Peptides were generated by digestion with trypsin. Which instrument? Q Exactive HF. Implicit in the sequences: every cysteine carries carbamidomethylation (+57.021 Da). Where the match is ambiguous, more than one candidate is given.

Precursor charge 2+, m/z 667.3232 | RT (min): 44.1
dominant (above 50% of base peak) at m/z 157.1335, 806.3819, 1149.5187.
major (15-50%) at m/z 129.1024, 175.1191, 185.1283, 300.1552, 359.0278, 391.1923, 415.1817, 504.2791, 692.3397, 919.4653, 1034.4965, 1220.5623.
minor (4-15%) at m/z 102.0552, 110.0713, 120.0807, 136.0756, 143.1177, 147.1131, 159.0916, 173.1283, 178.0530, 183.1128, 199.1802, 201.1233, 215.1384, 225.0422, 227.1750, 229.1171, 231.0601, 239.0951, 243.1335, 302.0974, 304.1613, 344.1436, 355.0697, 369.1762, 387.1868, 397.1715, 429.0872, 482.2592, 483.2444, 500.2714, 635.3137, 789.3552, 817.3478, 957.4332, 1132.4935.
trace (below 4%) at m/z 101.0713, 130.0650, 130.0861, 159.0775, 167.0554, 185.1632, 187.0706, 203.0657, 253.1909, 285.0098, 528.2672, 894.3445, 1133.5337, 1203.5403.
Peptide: LADDINGMISER
Probability correct: 99%
Other contenders: n/a
Theoretical neutral mass: 1332.6344 Da; Precursor mass error: -1.9 ppm; Matched intensity: 72%; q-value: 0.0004
Marked peaks: 102.0552 -> imm(E) | 157.1335 -> a2 | 159.0775 -> int AD-CO | 173.1283 -> int IS-CO | 175.1191 -> y1 | 183.1128 -> int IS-H2O | 185.1283 -> b2 | 187.0706 -> int AD | 201.1233 -> int IS | 203.0657 -> int DD-CO | 229.1171 -> int DI | 231.0601 -> int DD | 300.1552 -> b3 | 302.0974 -> int ADD | 304.1613 -> y2 | 344.1436 -> int DDI | 387.1868 -> a4 | 391.1923 -> y3 | 397.1715 -> b4-H2O | 415.1817 -> b4 | 500.2714 -> a5 | 504.2791 -> y4 | 528.2672 -> b5 | 635.3137 -> y5 | 692.3397 -> y6 | 789.3552 -> y7-NH3 | 806.3819 -> y7 | 919.4653 -> y8 | 1034.4965 -> y9 | 1132.4935 -> y10-NH3 | 1149.5187 -> y10 | 1203.5403 -> y11-NH3 | 1220.5623 -> y11